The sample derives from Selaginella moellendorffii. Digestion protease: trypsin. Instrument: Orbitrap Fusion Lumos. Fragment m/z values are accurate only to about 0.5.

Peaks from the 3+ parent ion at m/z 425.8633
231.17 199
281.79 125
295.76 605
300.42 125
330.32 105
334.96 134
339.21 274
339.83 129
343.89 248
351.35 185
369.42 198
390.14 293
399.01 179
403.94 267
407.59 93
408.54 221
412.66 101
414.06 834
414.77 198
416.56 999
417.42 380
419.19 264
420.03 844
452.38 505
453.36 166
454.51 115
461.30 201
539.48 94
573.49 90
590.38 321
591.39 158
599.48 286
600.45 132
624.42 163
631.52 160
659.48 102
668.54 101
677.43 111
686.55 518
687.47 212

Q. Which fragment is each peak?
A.
351.35,y3 +FGK
452.38,y4 +T
599.48,y5 +F
300.42,y5^2+
686.55,y6 +S
343.89,y6^2+
408.54,y7^2+ +E
461.30,b4
590.38,b5 +E
295.76,b5^2+
677.43,b6 +S
339.21,b6^2+
403.94,b7-18^2+
420.03,precursor-18^3+
453.36,y4 13C
591.39,b5 13C
600.45,y5 13C
687.47,y6 13C

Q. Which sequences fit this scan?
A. HHDAESFTFGK
Certainty: 0.99
Also possible: none

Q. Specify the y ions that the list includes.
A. y3, y4, y5, y6 and y7.